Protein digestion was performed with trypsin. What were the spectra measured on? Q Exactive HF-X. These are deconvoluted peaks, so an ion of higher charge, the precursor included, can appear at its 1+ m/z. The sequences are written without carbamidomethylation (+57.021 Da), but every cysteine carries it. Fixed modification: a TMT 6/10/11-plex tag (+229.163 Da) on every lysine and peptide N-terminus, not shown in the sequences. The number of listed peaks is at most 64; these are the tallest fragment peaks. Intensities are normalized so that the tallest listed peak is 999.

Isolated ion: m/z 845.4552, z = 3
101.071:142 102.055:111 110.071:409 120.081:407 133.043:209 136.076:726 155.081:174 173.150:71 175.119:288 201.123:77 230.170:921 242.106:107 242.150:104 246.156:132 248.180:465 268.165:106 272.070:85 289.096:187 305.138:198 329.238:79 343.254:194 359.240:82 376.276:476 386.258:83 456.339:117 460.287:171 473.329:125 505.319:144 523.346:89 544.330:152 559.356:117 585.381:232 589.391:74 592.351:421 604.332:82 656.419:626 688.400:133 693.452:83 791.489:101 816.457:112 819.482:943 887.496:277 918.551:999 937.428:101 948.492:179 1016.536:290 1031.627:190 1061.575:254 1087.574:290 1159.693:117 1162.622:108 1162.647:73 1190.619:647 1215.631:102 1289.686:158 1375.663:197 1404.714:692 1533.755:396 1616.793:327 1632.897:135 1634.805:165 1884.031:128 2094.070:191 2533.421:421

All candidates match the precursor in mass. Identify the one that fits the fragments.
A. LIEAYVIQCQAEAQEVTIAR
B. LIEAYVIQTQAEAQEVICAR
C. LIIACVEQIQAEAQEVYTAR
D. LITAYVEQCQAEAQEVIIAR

The answer is A. Matches (b and y ions) = 21 for A, 12 for B, 4 for C and 6 for D.

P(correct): 99%
What each peak is:
- 175.119: y1
- 246.156: y2
- 359.240: y3
- 460.287: y4
- 559.356: y5
- 688.400: y6
- 816.457: y7
- 887.496: y8
- 1016.536: y9
- 1087.574: y10
- 1215.631: y11
- 1375.663: y12
- 1616.793: y14
- 343.254: b1
- 456.339: b2
- 585.381: b3
- 656.419: b4
- 819.482: b5
- 918.551: b6
- 1031.627: b7
- 1159.693: b8
- 791.489: a5
- 201.123: internal VT
- 242.150: internal IQ
- 289.096: internal QC
- 101.071: imm Q
- 102.055: imm E
- 133.043: imm C(cam)
- 136.076: imm Y
- 230.170: tag ion